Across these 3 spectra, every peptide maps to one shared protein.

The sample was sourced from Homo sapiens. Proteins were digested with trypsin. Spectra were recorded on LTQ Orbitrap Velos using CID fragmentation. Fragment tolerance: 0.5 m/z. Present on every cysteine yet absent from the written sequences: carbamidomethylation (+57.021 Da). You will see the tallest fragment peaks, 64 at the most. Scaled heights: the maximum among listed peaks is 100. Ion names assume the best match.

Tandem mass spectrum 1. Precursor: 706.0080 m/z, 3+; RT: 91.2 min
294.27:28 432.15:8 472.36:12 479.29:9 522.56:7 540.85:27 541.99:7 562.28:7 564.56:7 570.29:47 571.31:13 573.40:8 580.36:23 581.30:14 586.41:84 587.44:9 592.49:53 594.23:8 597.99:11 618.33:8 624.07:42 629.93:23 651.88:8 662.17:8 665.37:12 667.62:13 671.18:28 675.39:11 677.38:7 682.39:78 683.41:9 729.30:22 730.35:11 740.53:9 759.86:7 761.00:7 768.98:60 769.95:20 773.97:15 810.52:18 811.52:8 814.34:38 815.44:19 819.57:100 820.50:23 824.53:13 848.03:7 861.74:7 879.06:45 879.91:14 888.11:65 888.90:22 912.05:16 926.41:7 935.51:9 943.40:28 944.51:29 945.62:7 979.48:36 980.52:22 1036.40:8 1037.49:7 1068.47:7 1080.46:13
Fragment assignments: y2 +LR(+6) = 294.27, y4 +FE = 570.29, y6 +ED = 814.34, y7 +E = 943.40, y7++ = 472.36, y8 +H = 1080.46, y12++ = 740.53, y13++ +G = 768.98, y14++ +T = 819.57, y15++ +H = 888.11, y15+++ = 592.49, y16++ +I = 944.51, b4 = 479.29, b5 +T = 580.36, b10 = 1036.40, b12++ +HE = 651.88, b14++ +ED = 773.97, b16++ +FE = 912.05, y7-NH3 = 926.41, y13-H2O++ = 759.86, y14-H2O++ = 810.52, y15-H2O++ = 879.06, y16-H2O++ = 935.51, b5-H2O = 562.28, y8++ or y14-H2O+++ = 540.85, y4 isotope = 571.31, y6 isotope = 815.44, b10 isotope = 1037.49
Candidates, best first:
1) DLIHTGVANDHEEDFELR(+6): 0.99

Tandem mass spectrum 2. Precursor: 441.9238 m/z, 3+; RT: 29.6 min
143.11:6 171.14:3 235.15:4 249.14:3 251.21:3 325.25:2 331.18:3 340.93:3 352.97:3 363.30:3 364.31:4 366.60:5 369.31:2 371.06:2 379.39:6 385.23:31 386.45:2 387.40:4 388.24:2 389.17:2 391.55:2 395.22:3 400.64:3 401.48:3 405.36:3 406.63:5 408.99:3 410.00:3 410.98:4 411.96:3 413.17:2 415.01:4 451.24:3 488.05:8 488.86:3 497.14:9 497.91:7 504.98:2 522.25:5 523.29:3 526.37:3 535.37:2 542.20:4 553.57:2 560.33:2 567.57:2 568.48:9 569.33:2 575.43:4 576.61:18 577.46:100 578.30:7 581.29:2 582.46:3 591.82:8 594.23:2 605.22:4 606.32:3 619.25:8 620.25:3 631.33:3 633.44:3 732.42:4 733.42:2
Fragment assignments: y4 = 364.31, y5 +S = 451.24, y6 +A = 522.25, y8 +PL = 732.42, y10++ +EK(+4) = 497.14, y11++ +C = 577.46, y11+++ = 385.23, b2 +GL = 171.14, b3 +C = 331.18, y11-H2O++ = 568.48, y8 isotope = 733.42
Candidates, best first:
1) GLCEK(+4)PLASAAAK(+4): 0.99

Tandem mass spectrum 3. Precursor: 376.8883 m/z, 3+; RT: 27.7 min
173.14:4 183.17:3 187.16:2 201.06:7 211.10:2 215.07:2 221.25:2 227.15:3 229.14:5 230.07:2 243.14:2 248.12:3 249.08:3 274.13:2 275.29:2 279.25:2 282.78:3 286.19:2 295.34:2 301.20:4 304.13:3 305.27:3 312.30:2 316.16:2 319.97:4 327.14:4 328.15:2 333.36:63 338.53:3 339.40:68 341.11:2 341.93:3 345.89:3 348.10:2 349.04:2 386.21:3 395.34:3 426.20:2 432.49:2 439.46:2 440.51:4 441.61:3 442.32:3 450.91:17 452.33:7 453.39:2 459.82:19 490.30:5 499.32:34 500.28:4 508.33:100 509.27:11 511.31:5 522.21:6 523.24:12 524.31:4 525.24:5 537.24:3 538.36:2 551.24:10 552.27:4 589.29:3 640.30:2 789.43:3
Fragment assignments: y4 = 452.33, y5 +H = 589.29, y5++ = 295.34, y7 +TV = 789.43, y7++ = 395.34, y8++ +E = 459.82, y9++ +P = 508.33, b2 +LP = 211.10, y8-H2O++ = 450.91, y9-H2O++ = 499.32, a2 = 183.17, y3-H2O or y9-H2O+++ = 333.36, b6++ or y9+++ = 339.40, y4 isotope = 453.39
Candidates, best first:
1) LPETVHTAVR(+6): 0.95

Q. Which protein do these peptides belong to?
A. Transportin-3 (TNPO3, Q9Y5L0).

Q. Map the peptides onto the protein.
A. LPETVHTAVR (469-478), GLCEKPLASAAAK (509-521), DLIHTGVANDHEEDFELR (801-818).

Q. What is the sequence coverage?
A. Sequence coverage: 41/923 residues, 4%.